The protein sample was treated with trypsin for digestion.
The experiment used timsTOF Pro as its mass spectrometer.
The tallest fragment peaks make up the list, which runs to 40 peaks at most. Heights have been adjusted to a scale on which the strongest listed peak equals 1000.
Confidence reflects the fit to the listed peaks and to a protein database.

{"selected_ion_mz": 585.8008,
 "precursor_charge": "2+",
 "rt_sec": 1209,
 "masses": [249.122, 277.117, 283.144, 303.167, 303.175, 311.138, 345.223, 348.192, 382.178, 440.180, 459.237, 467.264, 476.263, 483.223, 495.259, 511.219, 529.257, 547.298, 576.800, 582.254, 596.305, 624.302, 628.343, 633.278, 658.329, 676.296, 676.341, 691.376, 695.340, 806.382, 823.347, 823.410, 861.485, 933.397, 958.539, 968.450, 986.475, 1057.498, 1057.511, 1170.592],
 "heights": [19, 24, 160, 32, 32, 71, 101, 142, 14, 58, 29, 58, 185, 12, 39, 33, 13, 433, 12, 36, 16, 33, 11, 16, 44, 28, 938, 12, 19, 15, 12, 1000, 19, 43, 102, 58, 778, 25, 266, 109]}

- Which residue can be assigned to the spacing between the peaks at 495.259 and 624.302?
  The observed gap, 129.043, agrees with the residue mass of glutamate (E), 129.043.

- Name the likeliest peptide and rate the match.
  IAYFEAMGLR
Conf.: confident
Alternative assignments: none found

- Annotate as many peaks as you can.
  {"internal FE-CO": 249.122, "internal FE": 277.117, "internal YF-CO": 283.144, "internal YF": 311.138, "y3": 345.223, "b3": 348.192, "internal AYF": 382.178, "internal YFE": 440.180, "y4-NH3": 459.237, "a4": 467.264, "y4": 476.263, "b4": 495.259, "internal AYFE": 511.219, "y9^2+": 529.257, "y5": 547.298, "p-H2O^2+": 576.800, "a5": 596.305, "b5": 624.302, "y6-H2O": 658.329, "y6": 676.341, "b6": 695.340, "y7-NH3": 806.382, "y7": 823.410, "y8": 986.475, "y9": 1057.511, "p": 1170.592}

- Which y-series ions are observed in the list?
  y3, y4, y5, y6, y7, y8 and y9.

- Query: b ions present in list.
  b3, b4, b5 and b6.